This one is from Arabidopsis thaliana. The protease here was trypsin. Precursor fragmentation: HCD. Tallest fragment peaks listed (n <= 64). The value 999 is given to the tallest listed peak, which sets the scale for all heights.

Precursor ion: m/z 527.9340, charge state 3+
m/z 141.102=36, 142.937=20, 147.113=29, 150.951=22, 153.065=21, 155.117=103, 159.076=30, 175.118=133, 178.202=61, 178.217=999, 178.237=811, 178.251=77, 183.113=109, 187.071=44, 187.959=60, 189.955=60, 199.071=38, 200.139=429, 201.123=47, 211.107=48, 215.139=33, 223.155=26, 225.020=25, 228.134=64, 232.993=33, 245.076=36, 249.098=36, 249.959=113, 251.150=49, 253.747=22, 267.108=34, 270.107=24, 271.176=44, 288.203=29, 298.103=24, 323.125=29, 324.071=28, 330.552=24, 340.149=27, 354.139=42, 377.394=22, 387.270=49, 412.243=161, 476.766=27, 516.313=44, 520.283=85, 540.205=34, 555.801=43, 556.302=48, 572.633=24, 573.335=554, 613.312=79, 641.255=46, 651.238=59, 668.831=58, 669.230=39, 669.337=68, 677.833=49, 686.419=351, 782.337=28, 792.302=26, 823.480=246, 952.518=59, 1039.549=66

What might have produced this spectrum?
#1 NLEDASEHIGEVLR [firm]

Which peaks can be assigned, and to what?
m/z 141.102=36 ?, 142.937=20 ?, 147.113=29 ?, 150.951=22 ?, 153.065=21 ?, 155.117=103 ?, 159.076=30 int AS, 175.118=133 y1, 178.202=61 ?, 178.217=999 ?, 178.237=811 ?, 178.251=77 ?, 183.113=109 ?, 187.071=44 int DA, 187.959=60 ?, 189.955=60 ?, 199.071=38 ?, 200.139=429 a2, 201.123=47 ?, 211.107=48 b2-NH3, 215.139=33 ?, 223.155=26 int HI-CO, 225.020=25 ?, 228.134=64 b2, 232.993=33 ?, 245.076=36 int ED, 249.098=36 int EH-H2O, 249.959=113 ?, 251.150=49 int HI, 253.747=22 ?, 267.108=34 int EH, 270.107=24 ?, 271.176=44 y2-NH3, 288.203=29 y2, 298.103=24 ?, 323.125=29 ?, 324.071=28 ?, 330.552=24 ?, 340.149=27 b3-NH3, 354.139=42 int SEH, 377.394=22 ?, 387.270=49 y3, 412.243=161 y7 2+, 476.766=27 y8 2+, 516.313=44 y4, 520.283=85 y9 2+, 540.205=34 ?, 555.801=43 y10 2+, 556.302=48 y5-NH3, 572.633=24 ?, 573.335=554 y5, 613.312=79 y11 2+, 641.255=46 ?, 651.238=59 ?, 668.831=58 y12-H2O 2+, 669.230=39 ?, 669.337=68 y12-H2O 2+ M+1, 677.833=49 y12 2+, 686.419=351 y6, 782.337=28 ?, 792.302=26 ?, 823.480=246 y7, 952.518=59 y8, 1039.549=66 y9

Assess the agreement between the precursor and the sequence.
That is an error of +0.5 ppm, since the calculated m/z is 527.9338.